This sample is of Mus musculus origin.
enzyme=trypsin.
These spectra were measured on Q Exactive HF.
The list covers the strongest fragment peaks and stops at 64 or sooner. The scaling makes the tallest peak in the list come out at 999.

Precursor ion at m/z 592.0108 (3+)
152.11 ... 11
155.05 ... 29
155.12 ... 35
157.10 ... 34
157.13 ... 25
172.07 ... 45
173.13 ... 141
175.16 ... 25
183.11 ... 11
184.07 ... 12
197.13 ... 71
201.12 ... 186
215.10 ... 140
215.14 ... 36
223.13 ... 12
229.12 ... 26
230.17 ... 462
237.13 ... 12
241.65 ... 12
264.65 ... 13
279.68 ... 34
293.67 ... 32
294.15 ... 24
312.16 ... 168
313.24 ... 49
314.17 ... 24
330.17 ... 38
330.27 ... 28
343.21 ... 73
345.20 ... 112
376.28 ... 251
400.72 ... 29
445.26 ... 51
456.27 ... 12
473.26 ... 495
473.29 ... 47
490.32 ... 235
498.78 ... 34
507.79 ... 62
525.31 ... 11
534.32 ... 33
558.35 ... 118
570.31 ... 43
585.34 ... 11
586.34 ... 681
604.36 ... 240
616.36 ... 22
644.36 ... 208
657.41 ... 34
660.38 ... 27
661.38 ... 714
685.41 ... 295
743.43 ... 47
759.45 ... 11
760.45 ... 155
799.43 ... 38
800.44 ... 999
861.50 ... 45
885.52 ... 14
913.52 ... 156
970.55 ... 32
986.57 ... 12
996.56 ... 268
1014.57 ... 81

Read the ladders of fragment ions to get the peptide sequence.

The precursor appears at m/z 592.0108 with charge 3+; its neutral mass is 1773.011 Da.

Beginning at water plus a proton (19.018), read the y ions from the C-terminus:
y1 376.28: +357.26 = K(+229.16)
y2 490.32: +114.04 = N
y3 604.36: +114.04 = N
y4 661.38: +57.02 = G
y5 760.45: +99.07 = V
y6 861.50: +101.05 = T
Gap between the last y ion and the whole peptide (MH+): 912.52 = a gap, left open

b ladder (N-terminus first), start = proton (1.007):
b1 345.20: +344.19 = D with the terminal +229.16
b2 473.26: +128.06 = Q
b3 586.34: +113.08 = L/I
b4 685.41: +99.07 = V
b5 800.44: +115.03 = D
b6 913.52: +113.08 = L/I
b7 1014.57: +101.05 = T

Result: (tmt)-DQIVDLTVGNNK(tmt), 1773.004 Da (calculated). These steps cannot tell L from I.

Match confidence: very strong
Marked peaks: 376.28 [y1]; 490.32 [y2]; 604.36 [y3]; 661.38 [y4]; 760.45 [y5]; 861.50 [y6]; 345.20 [b1]; 473.26 [b2]; 586.34 [b3]; 685.41 [b4]; 800.44 [b5]; 913.52 [b6]; 1014.57 [b7]; 473.29 [y2-NH3]; 644.36 [y4-NH3]; 743.43 [y5-NH3]; 996.56 [b7-H2O]; 445.26 [a2]; 558.35 [a3]; 657.41 [a4]; 885.52 [a6]; 986.57 [a7]; 157.10 [internal-VG]; 172.07 [internal-GN]; 173.13 [internal-TV-CO]; 183.11 [internal-TV-H2O]; 197.13 [internal-LT-H2O]; 201.12 [internal-TV]; 215.10 [internal-VD]; 215.14 [internal-LT]; 229.12 [internal-DL]; 312.16 [internal-DLT-H2O]; 330.17 [internal-DLT]; 230.17 [cleaved tag]